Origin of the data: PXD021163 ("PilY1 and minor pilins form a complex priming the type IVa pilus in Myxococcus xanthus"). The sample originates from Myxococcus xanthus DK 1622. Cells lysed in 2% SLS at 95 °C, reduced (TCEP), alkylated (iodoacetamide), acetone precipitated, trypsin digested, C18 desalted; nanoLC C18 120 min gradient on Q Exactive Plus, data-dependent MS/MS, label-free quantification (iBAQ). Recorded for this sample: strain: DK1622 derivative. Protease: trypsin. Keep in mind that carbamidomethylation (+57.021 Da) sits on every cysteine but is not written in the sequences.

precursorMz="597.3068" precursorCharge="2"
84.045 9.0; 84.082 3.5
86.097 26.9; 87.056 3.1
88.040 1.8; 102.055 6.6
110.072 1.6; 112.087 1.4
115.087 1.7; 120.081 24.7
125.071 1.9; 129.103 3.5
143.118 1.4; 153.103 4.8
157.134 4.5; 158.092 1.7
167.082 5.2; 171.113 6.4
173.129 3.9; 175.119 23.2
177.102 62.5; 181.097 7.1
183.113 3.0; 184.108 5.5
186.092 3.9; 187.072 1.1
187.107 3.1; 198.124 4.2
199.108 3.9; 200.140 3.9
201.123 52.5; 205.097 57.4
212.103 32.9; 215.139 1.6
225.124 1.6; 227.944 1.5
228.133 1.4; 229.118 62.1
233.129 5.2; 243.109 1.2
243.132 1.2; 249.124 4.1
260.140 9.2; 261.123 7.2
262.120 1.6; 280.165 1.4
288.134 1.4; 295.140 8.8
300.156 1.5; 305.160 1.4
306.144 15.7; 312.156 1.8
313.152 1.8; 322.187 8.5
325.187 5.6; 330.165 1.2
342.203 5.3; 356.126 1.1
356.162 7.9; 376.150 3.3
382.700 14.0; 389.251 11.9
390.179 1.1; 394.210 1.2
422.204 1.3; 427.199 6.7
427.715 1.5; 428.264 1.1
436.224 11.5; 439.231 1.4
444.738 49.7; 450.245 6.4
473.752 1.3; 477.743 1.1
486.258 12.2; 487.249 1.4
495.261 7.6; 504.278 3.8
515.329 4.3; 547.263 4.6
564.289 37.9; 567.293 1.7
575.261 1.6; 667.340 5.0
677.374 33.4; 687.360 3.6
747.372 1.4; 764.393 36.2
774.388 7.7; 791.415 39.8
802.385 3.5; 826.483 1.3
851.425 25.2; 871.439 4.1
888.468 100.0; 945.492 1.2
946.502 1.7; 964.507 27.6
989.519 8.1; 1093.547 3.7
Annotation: 175.119: y1 | 322.187: y2 | 450.245: y3 | 564.289: y4 | 677.374: y5 | 791.415: y6 | 888.468: y7 | 444.738: y7 2+ | 989.519: y8 | 495.261: y8 2+ | 205.097: b2 | 306.144: b3 | 158.092: y1-NH3 | 305.160: y2-NH3 | 547.263: y4-NH3 | 774.388: y6-NH3 | 871.439: y7-NH3 | 436.224: y7-NH3 2+ | 486.258: y8-H2O 2+ | 288.134: b3-H2O | 177.102: a2 | 171.113: TP-CO internal | 181.097: TP-H2O internal | 184.108: PN-CO internal | 199.108: TP internal | 200.140: NI-CO internal | 212.103: PN internal | 228.133: NI internal | 243.109: NQ internal | 249.124: FT internal | 295.140: TPN-H2O internal | 313.152: TPN internal | 325.187: PNI internal | 390.179: NQF internal | 439.231: PNIN internal | 84.045: imm(Q-NH3) | 86.097: imm(L/I) | 87.056: imm(N) | 112.087: imm(R-NH3) | 120.081: imm(F)
Candidate sequences:
1) GFTPNINQFR (confidence 99%)
PTMs: none; Bonds covered: 8 of 9; Protein: Lipoprotein (MXAN_0962, Q1DDQ0); Protein positions: 708-717; Precursor neutral mass: 1192.599 Da; Residues the ladder does not order: G1-F2